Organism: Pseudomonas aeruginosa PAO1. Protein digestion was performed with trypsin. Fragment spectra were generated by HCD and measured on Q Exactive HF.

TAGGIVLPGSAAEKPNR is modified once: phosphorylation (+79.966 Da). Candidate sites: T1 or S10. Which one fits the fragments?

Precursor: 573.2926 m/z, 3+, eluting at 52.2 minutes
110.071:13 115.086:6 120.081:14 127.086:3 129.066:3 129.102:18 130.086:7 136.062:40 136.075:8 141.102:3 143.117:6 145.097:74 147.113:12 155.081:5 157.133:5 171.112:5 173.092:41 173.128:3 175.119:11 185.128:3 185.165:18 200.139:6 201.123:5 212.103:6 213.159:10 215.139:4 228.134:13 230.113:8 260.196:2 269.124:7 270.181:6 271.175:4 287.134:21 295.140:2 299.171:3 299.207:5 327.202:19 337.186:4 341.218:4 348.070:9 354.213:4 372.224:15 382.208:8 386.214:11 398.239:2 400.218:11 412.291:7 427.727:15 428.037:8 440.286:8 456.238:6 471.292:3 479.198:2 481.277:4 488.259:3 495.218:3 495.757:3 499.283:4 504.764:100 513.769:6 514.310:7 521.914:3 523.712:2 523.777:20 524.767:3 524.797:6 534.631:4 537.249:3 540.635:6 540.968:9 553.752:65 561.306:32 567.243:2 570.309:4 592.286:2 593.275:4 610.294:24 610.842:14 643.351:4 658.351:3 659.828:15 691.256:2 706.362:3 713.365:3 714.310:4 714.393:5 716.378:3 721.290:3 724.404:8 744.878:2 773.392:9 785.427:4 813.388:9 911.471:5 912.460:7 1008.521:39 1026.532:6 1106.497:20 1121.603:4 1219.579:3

The signal assigned to b(2) at 173.092, y(10) 2+ at 553.752 and y(11) 2+ at 610.294 is compatible with S10 and not with T1. The modification is placed on S10, which gives TAGGIVLPGS[Phospho]AAEKPNR.

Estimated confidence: high, 99%
Peak assignments:
internal AG 129.066
internal GI-CO 143.117
a(2) 145.097
b(2)-H2O 155.081
internal GI 171.112
b(2) 173.092
y(1) 175.119
internal IV-CO 185.165
b(3)-H2O 212.103
internal IV 213.159
internal GGI 228.134
b(3) 230.113
b(4)-H2O 269.124
internal GIV 270.181
b(4) 287.134
internal AGGI 299.171
internal GGIV 327.202
a(5) 372.224
b(5)-H2O 382.208
y(3) 386.214
b(5) 400.218
y(8)-H3PO4 2+ 427.727
y(9)-H3PO4 2+ 456.238
a(6) 471.292
b(6)-H2O 481.277
b(6) 499.283
y(10)-H3PO4 2+ 504.764
y(4) 514.310
p-H3PO4 3+ 540.635
p-H3PO4 3+ iso1 540.968
y(10) 2+ 553.752
y(11)-H3PO4 2+ 561.306
y(11) 2+ 610.294
y(12)-H3PO4 2+ 610.842
y(5) 643.351
y(12) 2+ 659.828
y(6) 714.393
y(15)-H3PO4 2+ 724.404
y(14) 2+ 744.878
y(15) 2+ 773.392
y(7) 785.427
y(9)-H3PO4 911.471
y(10)-H3PO4 1008.521
y(10) 1106.497
y(11)-H3PO4 1121.603
y(11) 1219.579